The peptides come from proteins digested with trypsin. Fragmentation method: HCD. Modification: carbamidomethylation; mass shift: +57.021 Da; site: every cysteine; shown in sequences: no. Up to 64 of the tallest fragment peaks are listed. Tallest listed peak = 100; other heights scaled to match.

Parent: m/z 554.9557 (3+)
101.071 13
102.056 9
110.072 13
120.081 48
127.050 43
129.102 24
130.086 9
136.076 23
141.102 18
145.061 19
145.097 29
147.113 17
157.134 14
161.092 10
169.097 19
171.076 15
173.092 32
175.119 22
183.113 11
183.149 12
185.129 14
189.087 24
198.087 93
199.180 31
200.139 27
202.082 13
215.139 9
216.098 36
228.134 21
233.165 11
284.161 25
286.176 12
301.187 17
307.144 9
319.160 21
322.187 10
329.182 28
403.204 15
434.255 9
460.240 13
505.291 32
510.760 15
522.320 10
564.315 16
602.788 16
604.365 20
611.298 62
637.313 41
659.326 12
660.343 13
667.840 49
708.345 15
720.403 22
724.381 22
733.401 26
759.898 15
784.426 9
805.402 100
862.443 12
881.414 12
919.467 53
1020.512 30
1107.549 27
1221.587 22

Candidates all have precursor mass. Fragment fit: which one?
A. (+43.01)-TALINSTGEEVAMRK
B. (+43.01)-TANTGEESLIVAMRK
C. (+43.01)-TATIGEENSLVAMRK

A
The matched b and y ions number 19 for A, 8 for B and 8 for C.

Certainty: secure, 99%
Peak annotations: 147.113 [y1 +K], 434.255 [y3 +MR], 505.291 [y4 +A], 604.365 [y5 +V], 733.401 [y6 +E], 862.443 [y7 +E], 919.467 [y8 +G], 460.240 [y8^2], 1020.512 [y9 +T], 510.760 [y9^2], 1107.549 [y10 +S], 1221.587 [y11 +N], 611.298 [y11^2], 667.840 [y12^2 +I], 724.381 [y13^2 +L], 759.898 [y14^2 +A], 145.061 [b1 +(+43.01)-T], 216.098 [b2 +A], 329.182 [b3 +L], 129.102 [y1-H2O], 130.086 [y1-NH3], 602.788 [y11-NH3^2], 659.326 [y12-NH3^2], 198.087 [b2-H2O], 301.187 [a3], 157.134 [internal-AL-CO], 161.092 [internal-ST-CO], 171.076 [internal-ST-H2O], 185.129 [internal-AL], 189.087 [internal-ST], 200.139 [internal-IN-CO], 202.082 [internal-NS], 228.134 [internal-IN], 102.056 [Imm-E]